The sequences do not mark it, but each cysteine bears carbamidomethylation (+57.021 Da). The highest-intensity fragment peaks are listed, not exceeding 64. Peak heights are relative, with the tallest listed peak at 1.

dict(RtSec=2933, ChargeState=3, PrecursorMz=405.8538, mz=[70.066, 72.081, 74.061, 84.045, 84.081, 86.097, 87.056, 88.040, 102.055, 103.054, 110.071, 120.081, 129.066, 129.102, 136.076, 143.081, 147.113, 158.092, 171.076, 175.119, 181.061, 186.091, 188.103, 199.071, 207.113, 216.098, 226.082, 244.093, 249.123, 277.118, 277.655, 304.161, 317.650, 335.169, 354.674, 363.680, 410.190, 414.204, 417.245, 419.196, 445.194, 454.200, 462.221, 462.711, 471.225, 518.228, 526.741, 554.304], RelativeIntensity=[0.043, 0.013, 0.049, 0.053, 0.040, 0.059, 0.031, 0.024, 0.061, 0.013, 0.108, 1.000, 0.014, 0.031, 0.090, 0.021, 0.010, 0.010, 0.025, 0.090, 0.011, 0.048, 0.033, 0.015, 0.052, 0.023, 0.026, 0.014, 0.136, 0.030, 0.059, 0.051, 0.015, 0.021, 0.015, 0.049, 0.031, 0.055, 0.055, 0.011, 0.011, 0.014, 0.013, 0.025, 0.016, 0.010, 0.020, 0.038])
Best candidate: AYSFAHASM(ox)SK
Match confidence: tentative
Fragment matches: 74.061: y1++; 84.081: imm(K-NH3); 110.071: imm(H); 120.081: imm(F); 129.102: y1-H2O+; 136.076: imm(Y); 147.113: y1+; 207.113: a2+

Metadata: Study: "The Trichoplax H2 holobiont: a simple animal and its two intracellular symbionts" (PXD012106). Sample from Trichoplax sp. H2. The sample: material: whole animals. The digesting enzyme was trypsin. Fragmentation was carried out by HCD, with Q Exactive as the instrument.